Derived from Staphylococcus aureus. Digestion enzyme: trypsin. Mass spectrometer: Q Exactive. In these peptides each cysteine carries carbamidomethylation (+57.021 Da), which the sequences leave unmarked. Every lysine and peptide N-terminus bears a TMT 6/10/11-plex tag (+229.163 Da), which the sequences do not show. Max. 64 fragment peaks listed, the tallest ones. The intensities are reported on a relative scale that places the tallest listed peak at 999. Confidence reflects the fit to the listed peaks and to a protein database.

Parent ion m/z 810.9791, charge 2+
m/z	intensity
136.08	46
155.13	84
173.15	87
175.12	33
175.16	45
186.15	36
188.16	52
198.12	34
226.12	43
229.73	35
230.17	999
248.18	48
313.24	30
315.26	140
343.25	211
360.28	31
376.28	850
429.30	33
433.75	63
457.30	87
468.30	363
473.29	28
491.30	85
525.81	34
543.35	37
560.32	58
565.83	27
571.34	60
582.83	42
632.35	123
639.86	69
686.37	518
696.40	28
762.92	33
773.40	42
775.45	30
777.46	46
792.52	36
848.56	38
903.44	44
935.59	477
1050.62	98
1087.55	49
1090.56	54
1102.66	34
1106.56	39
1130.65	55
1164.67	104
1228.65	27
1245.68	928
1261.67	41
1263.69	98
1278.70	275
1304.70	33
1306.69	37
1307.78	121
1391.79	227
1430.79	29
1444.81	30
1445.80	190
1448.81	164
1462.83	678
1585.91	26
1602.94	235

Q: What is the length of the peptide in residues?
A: 8 residues in total.

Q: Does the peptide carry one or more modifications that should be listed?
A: Negative.

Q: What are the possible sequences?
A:
1) LNNDSKDK - 0.99

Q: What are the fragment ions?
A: 230.17: whole tag, 315.26: a(1), 343.25: b(1), 376.28: y(1), 429.30: a(2), 457.30: b(2), 468.30: y(4)^2, 473.29: y(2)-H2O, 491.30: y(2), 525.81: y(5)^2, 543.35: a(3), 560.32: int. DSK, 565.83: b(6)^2, 571.34: b(3), 582.83: y(6)^2, 639.86: y(7)^2, 686.37: b(4), 773.40: b(5), 848.56: y(3), 935.59: y(4), 1050.62: y(5), 1102.66: a(6), 1130.65: b(6), 1164.67: y(6), 1228.65: b(7)-NH3, 1245.68: b(7), 1261.67: y(7)-NH3, 1278.70: y(7)

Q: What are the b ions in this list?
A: b1, b2, b3, b4, b5, b6 and b7.

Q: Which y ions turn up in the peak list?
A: y1, y2, y3, y4, y5, y6 and y7.

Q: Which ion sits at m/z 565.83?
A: You are looking at b(6)^2 at m/z 565.83, which corresponds to the first 6 residues (LNNDSK), charge 2+.